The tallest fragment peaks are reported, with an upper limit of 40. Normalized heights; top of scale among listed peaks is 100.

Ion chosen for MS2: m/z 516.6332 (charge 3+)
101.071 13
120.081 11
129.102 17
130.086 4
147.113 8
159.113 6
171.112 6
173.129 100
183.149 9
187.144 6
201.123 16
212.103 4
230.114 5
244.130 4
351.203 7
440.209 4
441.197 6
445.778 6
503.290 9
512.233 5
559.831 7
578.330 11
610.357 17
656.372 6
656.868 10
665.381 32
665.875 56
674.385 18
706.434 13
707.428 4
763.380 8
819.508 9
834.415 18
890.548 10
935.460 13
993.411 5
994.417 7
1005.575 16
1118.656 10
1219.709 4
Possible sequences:
1) TVQTLDALKNLGFK, confident, 99%
Molecular formula: C70H118N18O21 | Monoisotopic mass: 1546.8719 Da | Intensity explained: 76% | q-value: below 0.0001 | From protein: DNA-directed RNA polymerase subunit beta' (rpoC, B2UQY1) | Order not fixed by the main ion series: T1-V2, L8-K9, N10-L11, G12-F13
Ions assigned: y1 at 147.113; y3 at 351.203; y5 at 578.330; y7 at 819.508; y8 at 890.548; y8^2 at 445.778; y9 at 1005.575; y9^2 at 503.290; y10 at 1118.656; y10^2 at 559.831; y11 at 1219.709; y11^2 at 610.357; y12^2 at 674.385; b2 at 201.123; y1-18 at 129.102; y1-17 at 130.086; y12-18^2 at 665.381; y12-17^2 at 665.875; a2 at 173.129; LG internal at 171.112; QT-18 internal at 212.103; QT internal at 230.114; imm. Q at 101.071; imm. F at 120.081

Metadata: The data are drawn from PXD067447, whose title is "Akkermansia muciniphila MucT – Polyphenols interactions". Source species: Akkermansia muciniphila ATCC BAA-835. Conditions of this sample: strain: MucT (ATCC BAA-835); material: cells; medium: basal medium; treatment: vehicle control; time: 12 h. Cleaved with trypsin. Precursors were fragmented using HCD; instrument: Orbitrap Exploris 480.